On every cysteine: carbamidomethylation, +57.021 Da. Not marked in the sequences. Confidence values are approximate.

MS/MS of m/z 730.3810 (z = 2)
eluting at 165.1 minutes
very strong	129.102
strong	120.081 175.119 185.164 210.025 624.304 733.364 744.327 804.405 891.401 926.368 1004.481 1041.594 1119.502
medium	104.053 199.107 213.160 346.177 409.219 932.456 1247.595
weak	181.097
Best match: VLKDIFGYDSFR (prob. 99%)
Modifications: none
Elemental formula: C69H102N16O19
Monoisotopic mass: 1458.7507 Da
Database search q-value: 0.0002
Protein match: DNA helicase RecQ (recQ, Q88EE9)
Location: 8-19
Organism: Pseudomonas putida
Measured neutral mass: 1458.747 Da
Peak labels: {"F immonium": 120.081, "y_1": 175.119, "a_2": 185.164, "b_2": 213.160, "y_3": 409.219, "y_10^2": 624.304, "y_6": 744.327, "y_7": 891.401, "y_8": 1004.481, "y_9": 1119.502, "y_10": 1247.595}

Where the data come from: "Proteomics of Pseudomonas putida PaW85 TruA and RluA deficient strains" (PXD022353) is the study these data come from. The origin of the sample is Pseudomonas putida KT2440. Sample details: strain: PaW85 (KT2440 isogenic); material: whole cells; genotype: truA deletion; medium: M9 glucose + casamino acids; time: mid-log phase. The proteins were cleaved with trypsin. The peptides were measured on LTQ Orbitrap XL.